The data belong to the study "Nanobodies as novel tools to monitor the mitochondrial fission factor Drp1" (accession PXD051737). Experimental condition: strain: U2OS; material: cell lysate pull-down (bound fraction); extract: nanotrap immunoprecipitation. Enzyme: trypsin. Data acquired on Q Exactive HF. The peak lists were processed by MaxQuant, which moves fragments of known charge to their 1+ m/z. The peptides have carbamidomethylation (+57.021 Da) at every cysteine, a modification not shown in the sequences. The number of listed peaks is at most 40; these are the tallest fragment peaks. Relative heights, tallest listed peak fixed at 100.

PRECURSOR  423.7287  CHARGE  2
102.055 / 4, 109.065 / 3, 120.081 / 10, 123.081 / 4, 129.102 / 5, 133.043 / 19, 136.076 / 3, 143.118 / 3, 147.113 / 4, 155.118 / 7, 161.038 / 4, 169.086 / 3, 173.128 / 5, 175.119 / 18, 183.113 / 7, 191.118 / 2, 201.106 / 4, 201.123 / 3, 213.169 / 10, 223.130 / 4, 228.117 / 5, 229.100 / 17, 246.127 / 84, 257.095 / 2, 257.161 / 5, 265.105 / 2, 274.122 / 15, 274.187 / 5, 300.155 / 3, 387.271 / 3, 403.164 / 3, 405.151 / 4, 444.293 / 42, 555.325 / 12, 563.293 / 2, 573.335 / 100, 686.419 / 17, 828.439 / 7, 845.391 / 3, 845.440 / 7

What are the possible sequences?
CLEGLVR, probability 0.99

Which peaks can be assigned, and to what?
573.335	y5+
246.127	a2+
444.293	y4+
133.043	a1+
175.119	y1+
686.419	y6+
274.122	b2+
555.325	y5-H2O+
274.187	y2+
257.161	y2-NH3+
102.055	immonium E
403.164	b3+
300.155	internal-LEG
387.271	y3+